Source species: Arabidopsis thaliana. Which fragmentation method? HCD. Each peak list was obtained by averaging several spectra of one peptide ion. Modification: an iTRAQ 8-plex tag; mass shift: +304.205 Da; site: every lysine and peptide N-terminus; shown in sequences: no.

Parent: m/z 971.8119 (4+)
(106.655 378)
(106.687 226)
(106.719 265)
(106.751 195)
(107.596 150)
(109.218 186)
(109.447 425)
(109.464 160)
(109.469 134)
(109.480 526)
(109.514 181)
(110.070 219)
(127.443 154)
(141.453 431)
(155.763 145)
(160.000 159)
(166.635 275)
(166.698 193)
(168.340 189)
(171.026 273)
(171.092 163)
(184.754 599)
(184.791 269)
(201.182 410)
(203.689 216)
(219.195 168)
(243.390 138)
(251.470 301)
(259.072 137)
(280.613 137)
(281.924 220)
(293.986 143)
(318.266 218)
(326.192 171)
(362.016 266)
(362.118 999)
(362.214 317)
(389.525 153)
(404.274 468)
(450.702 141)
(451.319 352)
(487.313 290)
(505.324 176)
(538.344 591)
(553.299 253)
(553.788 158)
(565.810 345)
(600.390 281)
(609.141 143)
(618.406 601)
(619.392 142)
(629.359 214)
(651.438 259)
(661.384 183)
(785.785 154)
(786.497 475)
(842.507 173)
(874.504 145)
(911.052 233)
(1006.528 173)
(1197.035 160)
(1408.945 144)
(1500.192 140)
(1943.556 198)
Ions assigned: 451.319 = y1 +K | 538.344 = y2 +S | 404.274 = b1 +V | 505.324 = b2 +T | 618.406 = b3 +L | 786.497 = b5 +PA | 487.313 = b2-H2O | 600.390 = b3-H2O | 110.070 = imm. H
ID: VTLPAPLNFVNVHLYQNTILPTQQGGLISK
Confidence in the match: low